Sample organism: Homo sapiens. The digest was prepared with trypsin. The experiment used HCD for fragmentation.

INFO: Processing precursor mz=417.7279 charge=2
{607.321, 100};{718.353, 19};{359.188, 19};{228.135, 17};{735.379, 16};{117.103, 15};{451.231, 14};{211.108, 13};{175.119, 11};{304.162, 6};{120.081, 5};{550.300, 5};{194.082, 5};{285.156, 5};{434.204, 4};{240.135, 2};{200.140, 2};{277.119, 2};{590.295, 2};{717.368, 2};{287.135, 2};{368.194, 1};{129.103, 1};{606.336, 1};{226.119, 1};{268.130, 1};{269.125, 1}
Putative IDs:
  VQGVFQ[+0.9840]R, probability 0.99
Matched intensity: 83% | Bonds covered: 6 of 6 | Protein match: U3 small nucleolar RNA-associated protein 6 homolog (UTP6, Q9NYH9) | Position in protein: 92-98 | Observed mass: 833.441 Da | Order taken from the database: none
Peaks accounted for: 120.081 -> F immonium, 175.119 -> y(1), 200.140 -> a(2), 211.108 -> b(2)-NH3, 228.135 -> b(2), 268.130 -> b(3)-NH3, 277.119 -> internal-FQ[+0.9840], 285.156 -> b(3), 287.135 -> y(2)-NH3, 304.162 -> y(2), 368.194 -> y(6) 2+, 434.204 -> y(3)-NH3, 451.231 -> y(3), 550.300 -> y(4), 590.295 -> y(5)-NH3, 607.321 -> y(5), 718.353 -> y(6)-NH3, 735.379 -> y(6)